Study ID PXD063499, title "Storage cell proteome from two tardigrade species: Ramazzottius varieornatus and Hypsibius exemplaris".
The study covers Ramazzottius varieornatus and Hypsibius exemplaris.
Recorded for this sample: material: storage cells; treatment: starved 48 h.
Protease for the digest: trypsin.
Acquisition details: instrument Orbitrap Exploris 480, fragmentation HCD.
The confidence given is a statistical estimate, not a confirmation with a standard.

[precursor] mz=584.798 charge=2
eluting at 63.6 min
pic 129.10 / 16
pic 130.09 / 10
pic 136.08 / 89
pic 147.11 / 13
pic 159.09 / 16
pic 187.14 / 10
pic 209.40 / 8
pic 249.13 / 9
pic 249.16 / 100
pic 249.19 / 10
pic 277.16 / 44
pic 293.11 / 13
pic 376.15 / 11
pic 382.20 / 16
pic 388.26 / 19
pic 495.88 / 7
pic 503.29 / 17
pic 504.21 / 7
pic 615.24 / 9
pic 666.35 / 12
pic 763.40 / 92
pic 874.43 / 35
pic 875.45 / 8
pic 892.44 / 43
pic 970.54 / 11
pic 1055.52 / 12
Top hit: LYEPYDAGIK
Confidence: confident, 99%
Modified residues: none | Chemical formula: C55H81N11O17 | Monoisotopic mass: 1167.5812 Da | Intensity explained: 85% | Bonds covered: 7 of 9 | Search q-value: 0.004 | Observed mass: 1167.581 Da | Cleavage: one end was not made by the enzyme | Order taken from the database: A7-I9
Peak identities: y1 (147.11), y4 (388.26), y5 (503.29), y6 (666.35), y7 (763.40), y7++ (382.20), y8 (892.44), y9 (1055.52), b2 (277.16), y1-H2O (129.10), y1-NH3 (130.09), y8-H2O (874.43), a2 (249.16), int. YE (293.11), int. PYD (376.15), Imm-Y (136.08)